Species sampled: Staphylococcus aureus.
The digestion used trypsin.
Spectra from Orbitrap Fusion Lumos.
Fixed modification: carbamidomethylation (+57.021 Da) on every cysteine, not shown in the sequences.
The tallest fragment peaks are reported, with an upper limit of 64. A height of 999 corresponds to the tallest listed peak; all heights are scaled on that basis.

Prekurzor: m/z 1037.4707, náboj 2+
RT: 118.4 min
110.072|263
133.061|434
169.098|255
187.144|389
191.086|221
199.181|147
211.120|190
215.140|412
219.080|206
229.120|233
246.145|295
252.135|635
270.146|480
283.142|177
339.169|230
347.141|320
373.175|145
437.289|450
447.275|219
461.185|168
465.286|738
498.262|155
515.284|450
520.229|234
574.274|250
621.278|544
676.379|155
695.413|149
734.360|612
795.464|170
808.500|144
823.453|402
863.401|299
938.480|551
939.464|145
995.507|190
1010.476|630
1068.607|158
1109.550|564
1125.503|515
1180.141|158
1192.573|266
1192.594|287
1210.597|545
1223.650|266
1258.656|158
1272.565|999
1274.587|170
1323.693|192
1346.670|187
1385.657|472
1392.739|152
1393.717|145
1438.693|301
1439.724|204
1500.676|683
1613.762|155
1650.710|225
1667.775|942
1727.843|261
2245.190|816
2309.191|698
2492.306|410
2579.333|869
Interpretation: M(+15.99)AQNLDIFDFELTEEDK, 99%
Modified residues: oxidation on M1 | Intensity explained: 29% | Bond coverage: 12 of 16 | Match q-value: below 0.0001
Fragment annotation: 520.229 -> y4; 621.278 -> y5; 734.360 -> y6; 863.401 -> y7; 1010.476 -> y8; 1125.503 -> y9; 1272.565 -> y10; 1385.657 -> y11; 1500.676 -> y12; 1613.762 -> y13; 219.080 -> b2; 347.141 -> b3; 461.185 -> b4; 574.274 -> b5; 373.175 -> y3-H2O; 283.142 -> b3-CH4SO; 191.086 -> a2